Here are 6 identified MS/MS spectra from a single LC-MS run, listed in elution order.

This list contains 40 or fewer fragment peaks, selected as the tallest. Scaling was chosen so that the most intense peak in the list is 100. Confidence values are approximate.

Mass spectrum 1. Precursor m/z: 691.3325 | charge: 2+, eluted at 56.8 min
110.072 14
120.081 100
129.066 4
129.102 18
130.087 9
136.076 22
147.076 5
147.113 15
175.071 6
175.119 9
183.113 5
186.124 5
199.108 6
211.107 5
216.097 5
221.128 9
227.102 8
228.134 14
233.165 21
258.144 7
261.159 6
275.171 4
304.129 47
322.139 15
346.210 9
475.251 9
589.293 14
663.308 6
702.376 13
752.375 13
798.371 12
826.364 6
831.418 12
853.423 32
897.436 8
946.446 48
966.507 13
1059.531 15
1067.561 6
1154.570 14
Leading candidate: SSFIDELNEAQK with an M+1 precursor (almost certain, 99%)
Intensity explained: 66%
Bond coverage: 10 of 11
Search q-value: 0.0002
Order taken from the database: none
Peak assignments: imm F 120.081, y1-18 129.102, y1-17 130.087, a2 147.076, y1 147.113, b2 175.071, int. LN 228.134, int. FI-28 233.165, y2-17 258.144, int. FI 261.159, y2 275.171, b3-18 304.129, b3 322.139, y3 346.210, y4 475.251, y5 589.293, y6 702.376, y7 831.418, y8 946.446, y9 1059.531

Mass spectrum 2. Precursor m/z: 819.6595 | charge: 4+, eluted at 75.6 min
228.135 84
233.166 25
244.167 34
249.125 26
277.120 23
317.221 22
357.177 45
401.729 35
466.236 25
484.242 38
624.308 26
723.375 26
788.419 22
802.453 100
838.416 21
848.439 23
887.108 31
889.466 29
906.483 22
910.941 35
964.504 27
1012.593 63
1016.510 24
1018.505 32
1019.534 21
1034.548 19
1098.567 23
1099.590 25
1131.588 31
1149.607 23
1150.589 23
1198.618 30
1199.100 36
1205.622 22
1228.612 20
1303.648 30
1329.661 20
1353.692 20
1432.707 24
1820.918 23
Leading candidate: NLEFIDFGSGFKVPYKEGDIETNVEELGK with an M+1 precursor (highly likely, 90%)
Intensity explained: 44%
Bond coverage: 13 of 28
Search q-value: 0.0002
Order taken from the database: N1-L2, F4-I5, G8-V13, P14-K16, G18-D19, N23-E26, L27-K29
Peak assignments: b2 228.135, int. EF-28 249.125, int. EF 277.120, y3 317.221, b3 357.177, y7 788.419, y23(3+) 848.439, y8 889.466, y16(2+) 910.941, y27(3+) 1016.510, y9 1018.505, y10 1131.588, y22(2+) 1198.618, y11-18 1228.612, y12 1303.648, y24(2+) 1329.661, y13 1432.707, y16 1820.918

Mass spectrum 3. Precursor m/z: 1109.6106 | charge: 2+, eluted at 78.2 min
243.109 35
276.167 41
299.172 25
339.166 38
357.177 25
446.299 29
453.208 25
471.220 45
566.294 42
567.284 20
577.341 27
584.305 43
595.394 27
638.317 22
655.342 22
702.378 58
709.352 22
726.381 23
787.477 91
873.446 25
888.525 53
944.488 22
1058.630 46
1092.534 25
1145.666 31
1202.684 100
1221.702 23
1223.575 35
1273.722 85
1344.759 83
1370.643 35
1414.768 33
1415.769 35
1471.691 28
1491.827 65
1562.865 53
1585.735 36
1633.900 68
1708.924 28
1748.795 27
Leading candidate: EVQNIAAFAAGSGITPIMSIVK with an M+1 precursor (almost certain, 99%)
Intensity explained: 73%
Bond coverage: 14 of 21
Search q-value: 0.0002
Order taken from the database: E1-Q3, G13-I14, P16-I17, S19-K22
Peak assignments: int. QN 243.109, int. NIA 299.172, b3-18 339.166, b3 357.177, y4 446.299, b4-18 453.208, b4 471.220, b5-18 566.294, b5-17 567.284, y5 577.341, b5 584.305, b6-17 638.317, b6 655.342, b7-17 709.352, b7 726.381, y7 787.477, b8 873.446, y8 888.525, b9 944.488, y10 1058.630, y11 1145.666, y12 1202.684, y13 1273.722, y14 1344.759, y15 1491.827, y16 1562.865, y17 1633.900

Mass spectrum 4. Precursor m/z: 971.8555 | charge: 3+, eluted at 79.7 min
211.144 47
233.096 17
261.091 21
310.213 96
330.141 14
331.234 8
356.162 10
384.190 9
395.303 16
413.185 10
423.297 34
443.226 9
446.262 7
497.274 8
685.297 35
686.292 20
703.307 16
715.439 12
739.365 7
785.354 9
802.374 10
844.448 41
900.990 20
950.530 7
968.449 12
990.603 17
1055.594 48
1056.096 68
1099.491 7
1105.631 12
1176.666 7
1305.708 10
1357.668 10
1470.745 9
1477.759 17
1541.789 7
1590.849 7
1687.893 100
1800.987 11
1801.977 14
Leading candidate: EMLGSNAVPIVLPIGDEADFKGIVDLAK with an M+2 precursor (almost certain, 99%)
Intensity explained: 89%
Bond coverage: 15 of 27
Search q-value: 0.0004
Order taken from the database: E1-M2, L3-A7, P9-I10, G15-D16, F20-K21, G22-V24, L26-K28
Peak assignments: int. PI 211.144, a2 233.096, b2 261.091, int. VPI 310.213, int. GSNA 330.141, y3 331.234, b3-18 356.162, b4-18 413.185, int. PIVL 423.297, y4 446.262, b7-18 685.297, b7-17 686.292, b7 703.307, y7 715.439, b8-17 785.354, b8 802.374, y16(2+) 844.448, y17(2+) 900.990, y18(2+) 950.530, y9 990.603, y20(2+) 1055.594, y20(2+)+i 1056.096, y10 1105.631, y11 1176.666, y12 1305.708, y14 1477.759, y15 1590.849, y16 1687.893, y17 1800.987, y17+i 1801.977

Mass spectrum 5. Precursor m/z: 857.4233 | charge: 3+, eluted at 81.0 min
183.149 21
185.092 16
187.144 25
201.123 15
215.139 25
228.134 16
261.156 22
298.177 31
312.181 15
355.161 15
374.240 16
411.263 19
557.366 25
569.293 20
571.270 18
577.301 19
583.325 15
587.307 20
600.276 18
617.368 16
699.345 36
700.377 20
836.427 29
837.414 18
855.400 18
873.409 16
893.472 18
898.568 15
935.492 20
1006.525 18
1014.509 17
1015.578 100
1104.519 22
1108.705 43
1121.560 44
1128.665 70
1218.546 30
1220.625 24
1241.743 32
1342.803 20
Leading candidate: HVYEAVSSFESLVDAVNNFSNLK with an M+1 precursor (highly likely, 90%)
Intensity explained: 27%
Bond coverage: 9 of 22
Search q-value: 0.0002
Order taken from the database: H1-A5, F9-L12, N17-S20, N21-K23
Peak assignments: y3 374.240, b5 600.276, b6 699.345, y7 836.427, b8-18 855.400, b8 873.409, y8 935.492, y9 1006.525, y10 1121.560, b11-18 1218.546, y11 1220.625

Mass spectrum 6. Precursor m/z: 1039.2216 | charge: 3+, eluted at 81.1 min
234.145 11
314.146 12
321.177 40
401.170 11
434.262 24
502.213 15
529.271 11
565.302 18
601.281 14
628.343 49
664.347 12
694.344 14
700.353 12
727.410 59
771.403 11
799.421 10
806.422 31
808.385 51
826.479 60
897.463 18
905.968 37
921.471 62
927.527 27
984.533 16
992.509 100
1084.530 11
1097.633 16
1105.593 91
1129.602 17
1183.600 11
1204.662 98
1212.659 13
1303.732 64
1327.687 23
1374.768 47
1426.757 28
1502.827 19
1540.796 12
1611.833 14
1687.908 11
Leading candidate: KAGSNAVVVTGLDDVNAQAVVLAINEMLSSK with an M+2 precursor (almost certain, 99%)
Intensity explained: 90%
Bond coverage: 23 of 30
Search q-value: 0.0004
Order taken from the database: K1-A6, G11-L12, S30-K31
Peak assignments: y2 234.145, int. NAQ 314.146, y3 321.177, int. GLDD 401.170, y4 434.262, b6 529.271, y5 565.302, b7 628.343, b14(2+) 664.347, y6 694.344, b8 727.410, b17(2+) 806.422, y7 808.385, b9 826.479, b19-17(2+) 897.463, b19(2+) 905.968, y8 921.471, b10 927.527, y9 992.509, b12 1097.633, y10 1105.593, y11 1204.662, b13 1212.659, y12 1303.732, b14 1327.687, y13 1374.768, b15 1426.757, y14 1502.827, b16 1540.796, b17 1611.833, y16 1687.908

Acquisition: Taxonomy: Maribacter sp. MAR_2009_72. Sample details: strain: MAR_2009_72 (DSM 29384); material: cells; medium: HaHa_100V with 0.3 g/L casamino acids; treatment: galactose; dose: 2 g/L; time: harvest at OD600 0.25. Enzymatic digestion was performed using trypsin. These are HCD spectra acquired on Q Exactive HF.